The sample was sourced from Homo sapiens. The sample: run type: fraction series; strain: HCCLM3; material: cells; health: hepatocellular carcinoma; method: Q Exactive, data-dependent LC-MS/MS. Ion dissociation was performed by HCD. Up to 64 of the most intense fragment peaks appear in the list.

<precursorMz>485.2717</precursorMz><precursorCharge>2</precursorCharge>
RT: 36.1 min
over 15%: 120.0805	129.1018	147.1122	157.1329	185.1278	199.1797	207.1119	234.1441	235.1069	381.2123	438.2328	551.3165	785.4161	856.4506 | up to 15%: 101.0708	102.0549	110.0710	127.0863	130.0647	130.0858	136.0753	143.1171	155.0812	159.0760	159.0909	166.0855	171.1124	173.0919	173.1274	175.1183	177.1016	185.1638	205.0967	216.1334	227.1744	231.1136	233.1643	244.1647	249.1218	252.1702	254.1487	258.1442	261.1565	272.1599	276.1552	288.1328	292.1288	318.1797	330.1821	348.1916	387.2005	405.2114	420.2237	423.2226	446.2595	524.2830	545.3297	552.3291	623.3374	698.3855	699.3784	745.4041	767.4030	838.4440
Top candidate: LASFLGFSK
Confidence: 0.99
Molecular formula: C47H72N10O12; Precursor error: -4.4 ppm; Share of listed intensity explained: 77%; Backbone bonds with an ion: 8 of 8; Protein's organism: Homo sapiens; Observed mass: 968.529 Da; Order taken from the database: none
Fragment assignments: 120.0805: imm. F, 129.1018: y1-H2O, 130.0858: y1-NH3, 143.1171: internal LG-CO, 147.1122: y1, 157.1329: a2, 159.0760: internal AS, 171.1124: internal LG, 177.1016: internal GF-CO, 185.1278: b2, 205.0967: internal GF, 207.1119: internal SF-CO, 216.1334: y2-H2O, 233.1643: internal FL-CO, 234.1441: y2, 235.1069: internal SF, 244.1647: a3, 254.1487: b3-H2O, 261.1565: internal FL, 272.1599: b3, 292.1288: internal GFS, 318.1797: internal FLG, 330.1821: internal SFL-H2O, 348.1916: internal SFL, 381.2123: y3, 405.2114: internal SFLG, 420.2237: y4-H2O, 438.2328: y4, 551.3165: y5, 698.3855: y6, 767.4030: y7-H2O, 785.4161: y7, 838.4440: y8-H2O, 856.4506: y8